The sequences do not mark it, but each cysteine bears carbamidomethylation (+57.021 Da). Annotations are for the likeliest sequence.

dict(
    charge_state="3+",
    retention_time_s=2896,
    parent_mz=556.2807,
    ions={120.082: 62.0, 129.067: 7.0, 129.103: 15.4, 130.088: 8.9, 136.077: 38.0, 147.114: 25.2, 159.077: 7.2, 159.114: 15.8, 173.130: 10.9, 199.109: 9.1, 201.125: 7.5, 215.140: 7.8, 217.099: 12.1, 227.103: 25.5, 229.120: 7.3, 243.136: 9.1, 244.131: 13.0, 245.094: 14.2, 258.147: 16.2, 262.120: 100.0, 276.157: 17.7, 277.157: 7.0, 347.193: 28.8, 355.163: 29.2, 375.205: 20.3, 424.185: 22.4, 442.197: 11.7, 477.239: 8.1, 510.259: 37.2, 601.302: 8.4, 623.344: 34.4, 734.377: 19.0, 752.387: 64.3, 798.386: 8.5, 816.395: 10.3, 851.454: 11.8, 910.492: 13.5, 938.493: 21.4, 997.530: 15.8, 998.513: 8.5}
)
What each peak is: 147.114 y1 +K | 276.157 y2 +E | 347.193 y3 +A | 510.259 y4 +Y | 623.344 y5 +L | 752.387 y6 +E | 851.454 y7 +V | 938.493 y8 +S | 262.120 b2 +FN | 375.205 b3 +I | 601.302 b5 +PE | 816.395 b7 +QS | 129.103 y1-H2O | 130.088 y1-NH3 | 258.147 y2-H2O | 734.377 y6-H2O | 245.094 b2-NH3 | 798.386 b7-H2O | 199.109 PE-CO internal | 201.125 VE-CO internal | 215.140 EL-CO internal | 227.103 PE internal | 229.120 VE internal | 243.136 EL internal | 277.157 LY internal | 355.163 PEQ internal | 442.197 PEQS internal | 477.239 ELYA internal | 120.082 imm(F) | 136.077 imm(Y)
Top candidate: FNIPEQSVELYAEK 0.99
Calculated monoisotopic mass: 1665.8250 Da; Precursor mass error: -2.8 ppm; Share of listed intensity explained: 84%; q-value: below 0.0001

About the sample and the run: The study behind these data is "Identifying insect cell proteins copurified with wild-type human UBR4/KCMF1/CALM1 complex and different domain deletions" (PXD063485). In terms of species, the sample is from Trichoplusia ni. Recorded for this sample: strain: High Five cells; material: purified recombinant human UBR4/KCMF1/CALM1 complex with copurified insect proteins; extract: HisTrap affinity and size-exclusion purification. The digesting enzyme was trypsin. Acquired on Orbitrap Exploris 480 with HCD.